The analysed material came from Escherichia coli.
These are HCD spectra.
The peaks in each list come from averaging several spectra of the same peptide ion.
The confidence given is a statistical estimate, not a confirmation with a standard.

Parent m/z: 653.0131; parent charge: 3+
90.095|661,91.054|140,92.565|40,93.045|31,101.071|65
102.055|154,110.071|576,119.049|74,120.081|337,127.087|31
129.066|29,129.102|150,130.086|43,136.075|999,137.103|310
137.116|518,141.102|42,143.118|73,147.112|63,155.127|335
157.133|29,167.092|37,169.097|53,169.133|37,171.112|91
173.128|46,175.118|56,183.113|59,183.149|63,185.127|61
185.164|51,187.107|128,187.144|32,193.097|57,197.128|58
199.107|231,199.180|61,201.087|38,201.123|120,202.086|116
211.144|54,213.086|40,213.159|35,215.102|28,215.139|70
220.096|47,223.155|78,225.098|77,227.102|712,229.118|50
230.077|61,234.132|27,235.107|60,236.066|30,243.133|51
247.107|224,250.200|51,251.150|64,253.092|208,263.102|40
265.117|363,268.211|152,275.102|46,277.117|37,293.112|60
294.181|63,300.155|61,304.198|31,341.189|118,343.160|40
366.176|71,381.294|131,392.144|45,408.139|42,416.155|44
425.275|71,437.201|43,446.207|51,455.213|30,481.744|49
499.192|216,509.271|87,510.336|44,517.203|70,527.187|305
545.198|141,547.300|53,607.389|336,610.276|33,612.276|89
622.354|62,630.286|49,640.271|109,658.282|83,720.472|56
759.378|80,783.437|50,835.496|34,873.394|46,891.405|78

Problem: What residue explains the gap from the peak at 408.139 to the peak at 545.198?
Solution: Gap 137.059: histidine (H), residue mass 137.059.

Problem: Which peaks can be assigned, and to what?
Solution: 102.06 = a1, 110.07 = imm. H, 136.08 = imm. Y, 137.12 = y1-H2O, 155.13 = y1, 250.20 = y2-H2O, 265.12 = a2, 268.21 = y2, 275.10 = b2-H2O, 293.11 = b2, 304.20 = y5^2+, 343.16 = internal NDL, 366.18 = internal DHI, 381.29 = y3, 408.14 = b3, 416.16 = internal YDH, 446.21 = b7-H2O^2+, 455.21 = b7^2+, 510.34 = y4, 517.20 = a4, 527.19 = b4-H2O, 545.20 = b4, 607.39 = y5, 610.28 = b10-H2O^2+, 630.29 = a5, 640.27 = b5-H2O, 658.28 = b5, 720.47 = y6, 835.50 = y7, 891.41 = b7-H2O

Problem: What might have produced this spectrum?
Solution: EYDHIK(+8)DVNDLPELLK(+8)
Estimated probability: 0.99